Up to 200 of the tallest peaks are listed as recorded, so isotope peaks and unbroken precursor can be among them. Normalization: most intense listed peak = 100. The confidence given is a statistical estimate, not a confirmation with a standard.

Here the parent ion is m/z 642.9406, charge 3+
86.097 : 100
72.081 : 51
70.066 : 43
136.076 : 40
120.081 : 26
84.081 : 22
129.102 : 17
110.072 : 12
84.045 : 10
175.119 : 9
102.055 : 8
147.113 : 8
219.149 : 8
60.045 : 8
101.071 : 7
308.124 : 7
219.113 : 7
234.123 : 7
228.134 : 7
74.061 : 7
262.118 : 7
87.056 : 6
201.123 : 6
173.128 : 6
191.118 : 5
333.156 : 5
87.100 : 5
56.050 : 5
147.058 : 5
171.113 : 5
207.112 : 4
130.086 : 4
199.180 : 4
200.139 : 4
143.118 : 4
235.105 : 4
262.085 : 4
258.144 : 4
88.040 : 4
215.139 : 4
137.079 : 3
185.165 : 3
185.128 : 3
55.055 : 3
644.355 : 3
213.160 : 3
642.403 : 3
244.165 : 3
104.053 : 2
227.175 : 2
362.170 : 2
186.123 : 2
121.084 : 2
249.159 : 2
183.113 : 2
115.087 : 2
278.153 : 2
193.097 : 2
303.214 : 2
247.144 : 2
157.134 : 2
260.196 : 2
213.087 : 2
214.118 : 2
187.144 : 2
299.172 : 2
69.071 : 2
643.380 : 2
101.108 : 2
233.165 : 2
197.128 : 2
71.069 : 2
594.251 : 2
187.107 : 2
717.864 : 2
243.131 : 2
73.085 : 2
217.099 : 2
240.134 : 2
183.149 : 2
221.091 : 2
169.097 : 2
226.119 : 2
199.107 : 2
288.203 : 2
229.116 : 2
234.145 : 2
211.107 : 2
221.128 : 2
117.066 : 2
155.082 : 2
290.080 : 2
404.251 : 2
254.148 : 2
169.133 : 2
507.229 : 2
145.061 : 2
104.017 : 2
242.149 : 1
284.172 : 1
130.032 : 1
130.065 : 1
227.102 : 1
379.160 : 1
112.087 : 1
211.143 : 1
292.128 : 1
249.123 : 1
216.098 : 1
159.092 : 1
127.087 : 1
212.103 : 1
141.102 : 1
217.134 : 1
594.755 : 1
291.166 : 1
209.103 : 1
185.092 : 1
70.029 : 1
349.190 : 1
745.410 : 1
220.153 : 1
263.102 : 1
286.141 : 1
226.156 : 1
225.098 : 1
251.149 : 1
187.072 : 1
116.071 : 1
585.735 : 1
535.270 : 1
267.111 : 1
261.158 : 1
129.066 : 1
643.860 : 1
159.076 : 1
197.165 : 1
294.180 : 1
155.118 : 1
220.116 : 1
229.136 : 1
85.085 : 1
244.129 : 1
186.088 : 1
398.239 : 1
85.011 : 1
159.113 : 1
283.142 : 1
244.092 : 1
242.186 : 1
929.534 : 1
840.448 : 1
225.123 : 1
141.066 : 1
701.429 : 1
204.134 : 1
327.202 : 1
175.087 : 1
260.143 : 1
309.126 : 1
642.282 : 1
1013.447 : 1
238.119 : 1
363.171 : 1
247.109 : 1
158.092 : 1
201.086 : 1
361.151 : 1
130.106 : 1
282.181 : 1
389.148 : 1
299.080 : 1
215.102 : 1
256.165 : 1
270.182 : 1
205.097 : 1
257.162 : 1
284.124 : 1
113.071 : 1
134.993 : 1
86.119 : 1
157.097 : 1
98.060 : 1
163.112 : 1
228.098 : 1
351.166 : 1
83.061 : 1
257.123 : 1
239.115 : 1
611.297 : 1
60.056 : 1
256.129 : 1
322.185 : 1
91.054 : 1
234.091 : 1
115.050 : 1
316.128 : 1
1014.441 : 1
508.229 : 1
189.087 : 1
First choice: SGYAFVDC[+71.0371]PDEHWAMK
Confidence: 0.90
PTMs: propionamide on C8
Chemical formula: C86H119N21O26S2
Theoretical neutral mass: 1925.8077 Da
Mass error: -4.0 ppm
Explained intensity: 43%
Cleavages seen: 9 of 15
Precursor neutral mass: 1925.800 Da
Order not fixed by the main ion series: S1-G2, F5-D7, P9-H12
Peaks accounted for: 60.05 -> a1 | 70.07 -> Imm-P | 71.07 -> Imm-P isotope | 72.08 -> Imm-V | 73.09 -> Imm-V isotope | 74.06 -> y1(2+) | 84.05 -> Imm-E-H2O | 84.08 -> Imm-K-NH3 | 85.09 -> Imm-K-NH3 isotope | 88.04 -> Imm-D | 101.11 -> Imm-K | 102.06 -> Imm-E | 104.05 -> Imm-M | 110.07 -> Imm-H | 117.07 -> a2 | 120.08 -> Imm-F | 121.08 -> Imm-F isotope | 129.10 -> y1-H2O | 130.09 -> y1-NH3 | 136.08 -> Imm-Y | 137.08 -> Imm-Y isotope | 145.06 -> b2 | 147.11 -> y1 | 159.09 -> Imm-W | 260.14 -> y2-H2O | 278.15 -> y2 | 292.13 -> internal GYA | 308.12 -> b3 | 309.13 -> b3 isotope | 349.19 -> y3 | 351.17 -> a4 | 361.15 -> b4-H2O | 362.17 -> internal FVD | 363.17 -> internal FVD isotope | 379.16 -> b4 | 389.15 -> internal VDC[+71.0371] | 507.23 -> y8(2+) | 535.27 -> y4 | 585.74 -> y9-NH3(2+) | 594.25 -> y9(2+) | 594.76 -> y9(2+) isotope | 1013.45 -> y8

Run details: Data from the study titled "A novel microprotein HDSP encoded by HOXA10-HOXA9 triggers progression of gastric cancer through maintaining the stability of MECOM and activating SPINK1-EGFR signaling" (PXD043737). The sample is from Homo sapiens. The peptides come from proteins digested with trypsin. MS/MS on Q Exactive HF, fragmentation by HCD.